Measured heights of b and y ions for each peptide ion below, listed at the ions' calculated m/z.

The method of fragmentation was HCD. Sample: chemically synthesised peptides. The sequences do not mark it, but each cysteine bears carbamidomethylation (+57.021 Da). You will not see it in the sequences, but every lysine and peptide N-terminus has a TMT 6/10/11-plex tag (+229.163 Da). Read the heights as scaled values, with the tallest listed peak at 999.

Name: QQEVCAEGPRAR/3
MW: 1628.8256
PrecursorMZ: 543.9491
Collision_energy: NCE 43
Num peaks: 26
175.119 390 y1
246.156 160 y2
250.159 60 y4^2
278.669 999 y5^2
358.229 420 b1
378.709 70 y7^2
458.725 90 y8^2
486.287 589 b2
499.310 50 y4
508.259 220 y9^2
556.331 210 y5
572.780 50 y10^2
615.330 929 b3
636.809 110 y11^2
685.374 50 y6
692.846 70 b10^2
714.398 390 b4
728.364 80 b11^2
756.411 50 y7
874.429 150 b5
916.442 70 y8
945.466 50 b6
1015.510 20 y9
1074.509 40 b7
1144.553 10 y10
1272.611 10 y11

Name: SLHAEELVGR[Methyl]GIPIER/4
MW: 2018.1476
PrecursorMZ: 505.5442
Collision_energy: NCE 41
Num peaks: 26
175.119 400 y1
257.653 30 y4^2
284.176 470 b3^2
304.162 30 y2
317.202 460 b1
319.695 90 b4^2
384.216 90 b5^2
417.246 40 y3
418.251 20 y11^3
430.286 999 b2
448.737 90 b6^2
456.275 70 y8^2
505.809 140 y9^2
514.298 210 y4
562.351 120 y10^2
567.345 120 b3
626.872 150 y11^2
627.382 130 y5
638.382 30 b4
684.404 130 y6
691.394 200 y12^2
696.893 30 b11^2
726.912 150 y13^2
767.425 20 b5
795.442 20 y14^2
911.542 30 y8

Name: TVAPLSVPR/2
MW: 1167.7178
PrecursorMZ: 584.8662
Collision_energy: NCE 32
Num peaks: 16
175.119 210 y1
272.172 360 y2
331.218 470 b1
334.708 20 y6^2
371.240 70 y3
430.286 440 b2
458.272 80 y4
501.323 999 b3
571.356 30 y5
598.376 40 b4
668.409 699 y6
711.460 320 b5
739.446 639 y7
798.492 859 b6
838.515 679 y8
897.561 609 b7

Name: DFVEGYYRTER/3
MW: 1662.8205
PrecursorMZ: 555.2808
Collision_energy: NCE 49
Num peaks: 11
175.119 440 y1
304.162 60 y2
345.197 999 b1
362.690 10 y5^2
405.209 120 y3
472.733 40 y7^2
492.266 529 b2
586.788 10 y9^2
591.334 150 b3
720.377 50 b4
777.398 40 b5

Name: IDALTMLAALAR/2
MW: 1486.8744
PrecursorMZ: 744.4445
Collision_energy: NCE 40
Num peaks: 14
175.119 999 y1
343.254 270 b1
458.281 280 b2
529.318 170 b3
614.398 50 y6
642.402 110 b4
743.450 140 b5
846.487 60 y8
874.491 220 b6
987.575 80 b7
1030.608 170 y10
1058.612 90 b8
1129.649 60 b9
1145.635 120 y11